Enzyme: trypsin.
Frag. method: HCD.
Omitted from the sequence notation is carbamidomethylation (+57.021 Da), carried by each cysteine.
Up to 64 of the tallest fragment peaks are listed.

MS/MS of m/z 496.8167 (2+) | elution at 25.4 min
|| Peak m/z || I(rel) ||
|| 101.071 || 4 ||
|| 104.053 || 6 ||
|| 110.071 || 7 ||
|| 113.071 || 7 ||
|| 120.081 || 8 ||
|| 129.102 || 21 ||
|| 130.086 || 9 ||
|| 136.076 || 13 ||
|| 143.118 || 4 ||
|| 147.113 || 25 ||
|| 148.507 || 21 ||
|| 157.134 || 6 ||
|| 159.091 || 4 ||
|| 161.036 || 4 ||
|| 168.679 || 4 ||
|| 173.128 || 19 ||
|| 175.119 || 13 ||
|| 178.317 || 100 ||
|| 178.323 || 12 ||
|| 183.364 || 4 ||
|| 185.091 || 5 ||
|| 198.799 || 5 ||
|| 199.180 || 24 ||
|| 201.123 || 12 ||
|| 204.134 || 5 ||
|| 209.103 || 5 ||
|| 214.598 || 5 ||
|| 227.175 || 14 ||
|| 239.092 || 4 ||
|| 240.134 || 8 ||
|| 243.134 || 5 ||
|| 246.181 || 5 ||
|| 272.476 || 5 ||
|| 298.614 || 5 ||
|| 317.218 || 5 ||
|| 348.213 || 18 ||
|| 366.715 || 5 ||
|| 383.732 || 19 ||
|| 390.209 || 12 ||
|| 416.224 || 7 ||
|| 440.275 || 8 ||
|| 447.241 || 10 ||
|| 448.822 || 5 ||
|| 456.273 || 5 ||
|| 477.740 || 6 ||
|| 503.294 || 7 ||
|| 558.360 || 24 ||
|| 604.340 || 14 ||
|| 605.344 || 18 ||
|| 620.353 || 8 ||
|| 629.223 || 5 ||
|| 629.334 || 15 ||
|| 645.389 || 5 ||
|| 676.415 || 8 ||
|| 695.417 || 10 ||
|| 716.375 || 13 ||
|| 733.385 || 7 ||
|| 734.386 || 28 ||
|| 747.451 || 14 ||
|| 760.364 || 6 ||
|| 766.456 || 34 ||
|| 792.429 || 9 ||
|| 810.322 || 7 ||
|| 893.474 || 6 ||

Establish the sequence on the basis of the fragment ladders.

For the precursor at m/z 496.8167 in charge state 2+, the neutral mass is 991.619 Da.

y ladder as read from the C-terminus, with water plus a proton (19.018) as the base:
y1 147.113: +128.095 = K
y2 246.181: +99.068 = V
y3 317.218: +71.037 = A
y? 558.360: +241.142 = a gap that may be L/I + Q (this step gives no order)
y? 695.417: +137.057 = H
y? 766.456: +71.039 = A
Spacing between the final y ion and MH+: 226.17 = a mass that would fit L/I + L/I

Here is the b series, read from the N-terminus and starting from a proton (1.007):
b2 227.175: +226.168 = a mass that would fit L/I + L/I
b? 676.415: +449.240 = a gap, not read here
b? 747.451: +71.036 = A
From the final b ion to the whole peptide (MH+ minus water): 227.16 = a gap that may be K + V (this step gives no order)

These steps get as far as <gap 226.168>AH<gap 241.142>AVK, leaving the gaps open.

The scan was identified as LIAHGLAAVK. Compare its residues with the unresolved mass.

LI weighs 226.168, for the gap of 226.168.
GLA weighs 241.143, for the gap of 241.142.
Peptide mass: 991.618 Da (calculated).

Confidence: 99%
What each peak is:
ion	m/z
immonium H	110.07
y1-H2O	129.10
y1-NH3	130.09
y1	147.11
a2	199.18
b2	227.18
y2	246.18
y3	317.22
y7²⁺	348.21
y8²⁺	383.73
y9²⁺	440.28
y6	558.36
b7	676.42
y7	695.42
b8	747.45
y8	766.46